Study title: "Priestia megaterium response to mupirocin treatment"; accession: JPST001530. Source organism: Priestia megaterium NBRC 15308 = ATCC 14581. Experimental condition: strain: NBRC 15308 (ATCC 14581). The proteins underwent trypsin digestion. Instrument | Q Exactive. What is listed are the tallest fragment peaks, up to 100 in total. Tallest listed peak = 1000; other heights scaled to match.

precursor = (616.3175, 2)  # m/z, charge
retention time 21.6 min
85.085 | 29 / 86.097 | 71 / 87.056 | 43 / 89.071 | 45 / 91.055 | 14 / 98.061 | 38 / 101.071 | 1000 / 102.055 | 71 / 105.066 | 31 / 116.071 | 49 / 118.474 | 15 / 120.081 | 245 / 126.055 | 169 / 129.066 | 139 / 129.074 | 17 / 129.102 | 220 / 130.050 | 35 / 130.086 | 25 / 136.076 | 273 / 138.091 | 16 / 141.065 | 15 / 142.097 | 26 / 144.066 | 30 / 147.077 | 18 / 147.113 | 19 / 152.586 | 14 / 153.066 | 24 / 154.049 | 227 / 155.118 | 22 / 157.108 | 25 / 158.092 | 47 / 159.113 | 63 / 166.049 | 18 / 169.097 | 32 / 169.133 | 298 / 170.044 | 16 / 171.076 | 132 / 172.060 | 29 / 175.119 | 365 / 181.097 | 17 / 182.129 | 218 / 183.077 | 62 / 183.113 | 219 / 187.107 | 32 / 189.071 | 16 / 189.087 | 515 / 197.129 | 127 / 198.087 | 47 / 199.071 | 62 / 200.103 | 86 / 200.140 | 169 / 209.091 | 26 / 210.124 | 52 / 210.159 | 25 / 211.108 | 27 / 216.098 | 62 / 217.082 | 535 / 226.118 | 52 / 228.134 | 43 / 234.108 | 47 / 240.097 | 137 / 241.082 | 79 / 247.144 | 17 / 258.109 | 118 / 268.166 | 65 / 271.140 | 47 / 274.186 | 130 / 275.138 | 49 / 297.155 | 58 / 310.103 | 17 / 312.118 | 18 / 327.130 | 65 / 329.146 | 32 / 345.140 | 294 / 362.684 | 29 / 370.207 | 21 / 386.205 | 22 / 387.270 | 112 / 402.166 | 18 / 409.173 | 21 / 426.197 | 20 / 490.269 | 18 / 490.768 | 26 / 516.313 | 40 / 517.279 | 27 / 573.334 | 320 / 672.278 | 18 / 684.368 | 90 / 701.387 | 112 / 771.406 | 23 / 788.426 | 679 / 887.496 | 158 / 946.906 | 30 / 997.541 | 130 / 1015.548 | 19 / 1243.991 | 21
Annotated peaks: 175.119 -> y_1 | 274.186 -> y_2 | 387.270 -> y_3 | 516.313 -> y_4 | 573.334 -> y_5 | 701.387 -> y_6 | 788.426 -> y_7 | 887.496 -> y_8 | 1015.548 -> y_9 | 217.082 -> b_2 | 345.140 -> b_3 | 157.108 -> y_1-H2O | 158.092 -> y_1-NH3 | 684.368 -> y_6-NH3 | 771.406 -> y_7-NH3 | 386.205 -> y_7-NH3++ | 997.541 -> y_9-H2O | 199.071 -> b_2-H2O | 327.130 -> b_3-H2O | 426.197 -> b_4-H2O | 189.087 -> a_2 | 159.113 -> VS-CO internal | 169.097 -> VS-H2O internal | 187.107 -> VS internal | 198.087 -> SQ-H2O internal | 200.140 -> QV-CO internal | 216.098 -> SQ internal | 228.134 -> QV internal | 240.097 -> EQ-H2O internal | 258.109 -> EQ internal | 86.097 -> L/I immonium | 101.071 -> Q immonium | 102.055 -> E immonium
What it could be:
1) SEQVSQGEIVR - 99%
Error: +0.0 ppm | Intensity explained: 59% | Residues whose order the peaks leave open: S1-E2